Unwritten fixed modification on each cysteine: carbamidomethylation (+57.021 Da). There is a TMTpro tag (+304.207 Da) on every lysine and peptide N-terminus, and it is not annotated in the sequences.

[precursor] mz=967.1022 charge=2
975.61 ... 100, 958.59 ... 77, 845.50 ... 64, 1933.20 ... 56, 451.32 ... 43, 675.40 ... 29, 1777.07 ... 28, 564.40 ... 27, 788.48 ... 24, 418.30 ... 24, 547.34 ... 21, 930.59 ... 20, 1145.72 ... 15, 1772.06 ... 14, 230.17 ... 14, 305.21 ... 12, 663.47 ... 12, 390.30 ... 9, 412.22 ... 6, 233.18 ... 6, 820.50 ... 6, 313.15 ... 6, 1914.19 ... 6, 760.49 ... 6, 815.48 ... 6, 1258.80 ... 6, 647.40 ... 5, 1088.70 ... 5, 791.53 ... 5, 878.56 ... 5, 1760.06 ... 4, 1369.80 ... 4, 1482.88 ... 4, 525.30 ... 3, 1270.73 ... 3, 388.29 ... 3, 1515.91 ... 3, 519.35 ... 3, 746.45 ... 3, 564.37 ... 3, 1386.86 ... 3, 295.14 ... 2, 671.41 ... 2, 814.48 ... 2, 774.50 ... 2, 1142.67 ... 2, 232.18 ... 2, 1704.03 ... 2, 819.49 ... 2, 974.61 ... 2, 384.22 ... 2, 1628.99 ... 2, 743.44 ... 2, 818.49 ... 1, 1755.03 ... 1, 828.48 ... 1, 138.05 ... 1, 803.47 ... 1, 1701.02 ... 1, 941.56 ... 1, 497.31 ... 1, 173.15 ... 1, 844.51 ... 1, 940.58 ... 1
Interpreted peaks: 451.32 is y1; 564.40 is y2; 663.47 is y3; 791.53 is y4; 878.56 is y5; 975.61 is y6; 1088.70 is y7; 1145.72 is y8; 1258.80 is y9; 1386.86 is y10; 1515.91 is y11; 418.30 is b1; 547.34 is b2; 675.40 is b3; 788.48 is b4; 845.50 is b5; 958.59 is b6; 1142.67 is b8; 1270.73 is b9; 1369.80 is b10; 1482.88 is b11; 774.50 is y4-NH3; 828.48 is b5-NH3; 940.58 is b6-H2O; 941.56 is b6-NH3; 390.30 is a1; 519.35 is a2; 647.40 is a3; 760.49 is a4; 930.59 is a6; 1933.20 is prec; 295.14 is int(PSQ-H2O); 313.15 is int(PSQ); 412.22 is int(PSQV); 525.30 is int(PSQVL); 305.21 is intact tag
Best hit: LEQLGIPSQVLK (99%)
Modifications: only the fixed ones; Calculated monoisotopic mass: 1932.1905 Da; Mass error: -0.3 ppm; Bond coverage: 11 of 11; From protein: Rho GTPase-activating protein 1 (ARHGAP1, A0A9F2NV92); Observed mass: 1932.190 Da; Residues whose order the peaks leave open: none

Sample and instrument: Derived from Python bivittatus. Recorded for this sample: material: heart ventricle tissue; mixed: pooled feeding timepoints (TMT multiplex). Enzyme: trypsin. Instrument of acquisition: Q Exactive HF-X. The software merged each recognised isotope cluster into one peak at charge 1.